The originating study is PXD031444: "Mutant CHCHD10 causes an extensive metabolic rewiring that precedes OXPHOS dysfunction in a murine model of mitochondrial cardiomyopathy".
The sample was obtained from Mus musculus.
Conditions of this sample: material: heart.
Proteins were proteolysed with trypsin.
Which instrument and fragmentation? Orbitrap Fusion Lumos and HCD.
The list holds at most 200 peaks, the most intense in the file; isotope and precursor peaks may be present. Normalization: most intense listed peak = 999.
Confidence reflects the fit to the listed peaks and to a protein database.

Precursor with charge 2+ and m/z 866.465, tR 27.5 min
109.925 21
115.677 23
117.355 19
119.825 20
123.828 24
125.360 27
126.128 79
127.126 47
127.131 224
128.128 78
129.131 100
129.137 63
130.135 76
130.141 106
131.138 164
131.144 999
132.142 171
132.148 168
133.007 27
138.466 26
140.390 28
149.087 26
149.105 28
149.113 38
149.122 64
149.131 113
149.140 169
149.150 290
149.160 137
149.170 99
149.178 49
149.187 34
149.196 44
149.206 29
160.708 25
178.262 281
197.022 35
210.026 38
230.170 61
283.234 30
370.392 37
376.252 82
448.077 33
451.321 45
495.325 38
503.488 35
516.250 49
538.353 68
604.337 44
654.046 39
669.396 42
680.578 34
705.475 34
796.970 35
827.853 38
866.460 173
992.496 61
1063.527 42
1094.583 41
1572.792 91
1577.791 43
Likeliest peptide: [+304.2071]-ANNSATEAMSK[+304.2071]
Probability: 0.90
PTMs: a TMTpro tag on the N-terminus and a TMTpro tag on K11; Matched intensity: 55%; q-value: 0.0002; Protein: Desmoplakin (Dsp, E9Q557); Location: 1529-1539; Protein's organism: Mus musculus; Observed mass: 1730.915 Da; Order not shown by the fragments: S4-E7
Labelled peaks:
reporter	131.144
reporter	127.131
precursor++	866.460
reporter	132.142
reporter	132.148
reporter	131.138
reporter	130.141
reporter	129.131
b1	376.252
reporter	126.128
reporter	128.128
reporter	130.135
y2	538.353
reporter	129.137
b7	992.496
reporter	127.126
y1	451.321
b3	604.337
b8	1063.527
y3	669.396